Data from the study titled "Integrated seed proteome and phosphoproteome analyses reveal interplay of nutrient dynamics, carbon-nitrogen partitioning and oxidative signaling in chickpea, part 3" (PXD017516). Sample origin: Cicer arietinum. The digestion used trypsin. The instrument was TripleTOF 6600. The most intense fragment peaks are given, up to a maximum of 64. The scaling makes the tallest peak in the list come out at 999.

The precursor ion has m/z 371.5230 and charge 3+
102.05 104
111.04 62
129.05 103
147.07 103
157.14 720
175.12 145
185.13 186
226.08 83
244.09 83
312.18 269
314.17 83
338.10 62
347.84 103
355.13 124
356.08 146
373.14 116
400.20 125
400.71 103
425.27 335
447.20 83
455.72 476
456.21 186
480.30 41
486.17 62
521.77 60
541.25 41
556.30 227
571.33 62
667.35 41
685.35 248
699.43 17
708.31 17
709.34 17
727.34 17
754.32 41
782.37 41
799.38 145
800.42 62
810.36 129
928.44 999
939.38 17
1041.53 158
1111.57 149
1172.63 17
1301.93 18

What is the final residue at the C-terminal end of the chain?
That is arginine (R).

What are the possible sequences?
ALENEMLHR
Est. probability: 99%

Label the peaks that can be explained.
a2 (157.14), y1 (175.12), b2 (185.13), y2 (312.18), b3 (314.17), y8+++ (347.84), internal ENE-H2O (355.13), internal ENE (373.14), y6++ (400.20), y3 (425.27), y7-H2O++ (455.72), y7-NH3++ (456.21), y4 (556.30), y5-H2O (667.35), y5 (685.35), y6-NH3 (782.37), y6 (799.38), y7 (928.44), y8 (1041.53)